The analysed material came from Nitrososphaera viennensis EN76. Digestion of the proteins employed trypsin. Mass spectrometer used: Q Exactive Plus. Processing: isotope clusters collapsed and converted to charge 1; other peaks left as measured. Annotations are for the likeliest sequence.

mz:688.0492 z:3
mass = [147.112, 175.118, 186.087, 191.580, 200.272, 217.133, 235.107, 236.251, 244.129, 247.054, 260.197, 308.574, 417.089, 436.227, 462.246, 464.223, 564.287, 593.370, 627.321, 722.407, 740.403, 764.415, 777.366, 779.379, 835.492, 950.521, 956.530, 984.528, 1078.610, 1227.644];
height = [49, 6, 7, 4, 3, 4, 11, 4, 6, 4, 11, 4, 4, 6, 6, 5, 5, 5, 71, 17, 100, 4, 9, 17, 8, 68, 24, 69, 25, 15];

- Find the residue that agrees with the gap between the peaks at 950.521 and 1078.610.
  Subtraction gives 128.089, which matches the residue mass of lysine (K) (128.095).

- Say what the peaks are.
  {"y1": 147.112, "b2": 186.087, "int KD": 244.129, "y2": 260.197, "y5": 593.370, "b6": 627.321, "y6": 722.407, "b7": 740.403, "y7": 835.492, "y8": 950.521, "a9": 956.530, "b9": 984.528, "y9": 1078.610, "b11": 1227.644}

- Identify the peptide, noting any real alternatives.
  GQIRGDLPFKDIEGYLIK - near certain

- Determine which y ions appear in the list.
  y1, y2, y5, y6, y7, y8 and y9.

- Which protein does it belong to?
  Transcription elongation factor Spt5 (nusG, A0A060HBV1), residues 138 to 155.